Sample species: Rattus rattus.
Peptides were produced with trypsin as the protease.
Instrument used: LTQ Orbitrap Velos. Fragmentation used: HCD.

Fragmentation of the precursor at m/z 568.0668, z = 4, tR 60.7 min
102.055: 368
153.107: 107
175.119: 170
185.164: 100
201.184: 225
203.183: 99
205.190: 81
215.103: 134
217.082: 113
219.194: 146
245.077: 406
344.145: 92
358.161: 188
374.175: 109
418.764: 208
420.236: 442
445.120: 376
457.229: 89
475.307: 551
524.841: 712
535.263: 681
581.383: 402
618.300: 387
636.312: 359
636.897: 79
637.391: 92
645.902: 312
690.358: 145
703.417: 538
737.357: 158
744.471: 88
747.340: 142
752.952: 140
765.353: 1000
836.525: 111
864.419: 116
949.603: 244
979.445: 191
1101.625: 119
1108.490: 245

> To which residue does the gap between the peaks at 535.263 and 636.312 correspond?
The match is threonine (T): gap 101.049, residue mass 101.048.

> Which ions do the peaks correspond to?
175.119 (y1), 836.525 (y4), 418.764 (y4^2), 949.603 (y5), 475.307 (y5^2), 524.841 (y6^2), 581.383 (y7^2), 645.902 (y8^2), 703.417 (y9^2), 752.952 (y10^2), 420.236 (b1), 535.263 (b2), 636.312 (b3), 765.353 (b4), 864.419 (b5), 979.445 (b6), 1108.490 (b7), 636.897 (y8-18^2), 637.391 (y8-17^2), 618.300 (b3-18), 747.340 (b4-18), 737.357 (a4), 215.103 (internal-VD), 217.082 (internal-DT), 245.077 (internal-DE), 344.145 (internal-EVD), 358.161 (internal-DEL), 457.229 (internal-VDEL), 102.055 (E immonium)

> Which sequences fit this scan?
[iTRAQ8plex]-DDTEVDELVLQTK[iTRAQ8plex]R
Confidence: 99%

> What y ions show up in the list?
y1, y4, y5, y6, y7, y8, y9 and y10.

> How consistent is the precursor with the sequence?
The calculated value is m/z 568.0678, and the resulting error is -1.8 ppm.